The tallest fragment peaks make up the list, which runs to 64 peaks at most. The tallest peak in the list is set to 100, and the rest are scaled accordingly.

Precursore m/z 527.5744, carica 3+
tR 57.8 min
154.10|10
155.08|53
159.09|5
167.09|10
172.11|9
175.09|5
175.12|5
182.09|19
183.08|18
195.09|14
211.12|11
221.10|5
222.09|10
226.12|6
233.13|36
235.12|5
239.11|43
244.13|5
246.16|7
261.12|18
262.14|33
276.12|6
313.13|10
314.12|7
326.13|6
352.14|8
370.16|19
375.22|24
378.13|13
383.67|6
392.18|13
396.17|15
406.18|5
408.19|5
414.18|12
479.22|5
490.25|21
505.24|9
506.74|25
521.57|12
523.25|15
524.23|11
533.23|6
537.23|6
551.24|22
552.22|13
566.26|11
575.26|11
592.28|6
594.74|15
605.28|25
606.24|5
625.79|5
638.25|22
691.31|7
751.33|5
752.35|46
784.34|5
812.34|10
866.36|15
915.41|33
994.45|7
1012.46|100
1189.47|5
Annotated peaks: a2+ 172.11, b2-H2O+ 182.09, b2-NH3+ 183.08, internal-TH-CO 211.12, internal-TH-H2O 221.10, internal-PY-CO 233.13, internal-HP 235.12, internal-TH 239.11, y2-H2O+ 244.13, internal-PY 261.12, y2+ 262.14, b5-H2O++ 276.12, b3-H2O+ 313.13, b3-NH3+ 314.12, internal-MTH-H2O 352.14, internal-MTH 370.16, y3+ 375.22, internal-FDD 378.13, b7-H2O++ 406.18, internal-PYF 408.19, b4-H2O+ 414.18, y4+ 490.25, y8++ 506.74, precursor-H2O+++ 521.57, b9-H2O++ 537.23, b5-H2O+ 551.24, b5-NH3+ 552.22, y9-H2O++ 566.26, y9++ 575.26, b10-H2O++ 594.74, y5+ 605.28, y10++ 625.79, internal-PYFDD 638.25, y11++ 691.31, internal-PYFDDL 751.33, y6+ 752.35, b7-NH3+ 812.34, y7+ 915.41, y8-H2O+ 994.45, y8+ 1012.46, b10-NH3+ 1189.47
Top hit: QAMTHPYFDDLDK 0.99
Modifications: none
Precursor mass error: +2.3 ppm
Explained intensity: 75%
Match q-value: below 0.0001
Source protein: Cyclin-dependent kinase 1 (cdk1, Q7T3L7)
Position in protein: 280-292
Organism: Danio rerio
Precursor neutral mass: 1579.701 Da
Order taken from the database: Q1-A2, D12-K13

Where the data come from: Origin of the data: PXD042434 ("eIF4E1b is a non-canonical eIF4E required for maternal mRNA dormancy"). Biological source: Danio rerio. Proteolysis: trypsin. Tandem mass spectra were obtained by HCD.